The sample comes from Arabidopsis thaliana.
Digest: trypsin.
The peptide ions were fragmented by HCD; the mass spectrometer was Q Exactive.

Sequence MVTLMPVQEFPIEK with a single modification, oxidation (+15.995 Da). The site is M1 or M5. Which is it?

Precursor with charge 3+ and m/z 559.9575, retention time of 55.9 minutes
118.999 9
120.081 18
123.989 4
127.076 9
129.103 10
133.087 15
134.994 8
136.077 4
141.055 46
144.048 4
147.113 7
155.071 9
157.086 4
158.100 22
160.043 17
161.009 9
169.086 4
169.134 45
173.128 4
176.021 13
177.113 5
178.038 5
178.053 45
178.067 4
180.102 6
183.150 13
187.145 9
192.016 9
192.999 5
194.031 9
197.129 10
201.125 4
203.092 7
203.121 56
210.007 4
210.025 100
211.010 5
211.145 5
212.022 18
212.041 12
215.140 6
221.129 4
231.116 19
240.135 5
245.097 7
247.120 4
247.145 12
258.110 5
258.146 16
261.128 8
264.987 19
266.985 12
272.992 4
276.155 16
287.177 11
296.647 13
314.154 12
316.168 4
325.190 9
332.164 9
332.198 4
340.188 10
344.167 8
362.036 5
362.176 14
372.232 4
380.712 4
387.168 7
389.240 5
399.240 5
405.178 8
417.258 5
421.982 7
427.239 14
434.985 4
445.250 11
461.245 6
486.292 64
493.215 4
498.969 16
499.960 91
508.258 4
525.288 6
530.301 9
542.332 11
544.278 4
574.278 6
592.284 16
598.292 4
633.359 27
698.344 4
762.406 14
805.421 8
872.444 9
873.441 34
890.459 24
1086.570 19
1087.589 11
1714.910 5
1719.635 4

The evidence from b_2 at 231.116, b_3 at 332.164 and b_4 at 445.250 fits M5 and not M1. Result: site M5, MVTLM[Oxidation]PVQEFPIEK.

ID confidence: near certain
Ions assigned: y_1 at 147.113 | y_2 at 276.155 | y_3 at 389.240 | y_4 at 486.292 | y_5 at 633.359 | y_6 at 762.406 | y_7 at 890.459 | y_9 at 1086.570 | b_2 at 231.116 | b_3 at 332.164 | b_4 at 445.250 | b_5 at 592.284 | y_1-H2O at 129.103 | y_2-H2O at 258.146 | y_7-H2O at 872.444 | y_7-NH3 at 873.441 | b_3-H2O at 314.154 | b_4-H2O at 427.239 | b_5-H2O at 574.278 | a_2 at 203.121 | internal-PVQ at 325.190 | internal-PIE at 340.188 | internal-M[Oxidation]PV at 344.167 | internal-TLM[Oxidation] at 362.176 | internal-QEF-H2O at 387.168 | internal-QEF at 405.178 | internal-VTLM[Oxidation] at 461.245 | imm(F) at 120.081